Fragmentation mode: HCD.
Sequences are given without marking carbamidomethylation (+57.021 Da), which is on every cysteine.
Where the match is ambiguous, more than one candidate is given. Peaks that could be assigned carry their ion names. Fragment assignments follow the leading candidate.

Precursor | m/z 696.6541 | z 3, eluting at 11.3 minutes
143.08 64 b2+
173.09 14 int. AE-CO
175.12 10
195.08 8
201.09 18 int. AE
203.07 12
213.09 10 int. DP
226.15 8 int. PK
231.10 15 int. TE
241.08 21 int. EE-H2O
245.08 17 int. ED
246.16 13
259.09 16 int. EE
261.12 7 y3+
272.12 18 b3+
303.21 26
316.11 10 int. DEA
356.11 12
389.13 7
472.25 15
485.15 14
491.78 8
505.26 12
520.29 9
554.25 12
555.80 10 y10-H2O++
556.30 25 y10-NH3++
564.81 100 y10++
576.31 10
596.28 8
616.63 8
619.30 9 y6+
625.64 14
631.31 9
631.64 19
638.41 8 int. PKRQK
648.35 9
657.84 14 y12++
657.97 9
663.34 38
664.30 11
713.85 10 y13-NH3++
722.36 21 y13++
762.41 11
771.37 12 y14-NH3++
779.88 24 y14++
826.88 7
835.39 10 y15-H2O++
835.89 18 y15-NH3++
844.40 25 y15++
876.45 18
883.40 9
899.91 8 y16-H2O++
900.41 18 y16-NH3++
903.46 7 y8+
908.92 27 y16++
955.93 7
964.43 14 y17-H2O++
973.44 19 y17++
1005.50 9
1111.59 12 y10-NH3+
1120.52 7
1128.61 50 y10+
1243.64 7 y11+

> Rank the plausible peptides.
AAEEEDEADPKRQKTENGA
Probability: 99%
Lower-ranked matches: none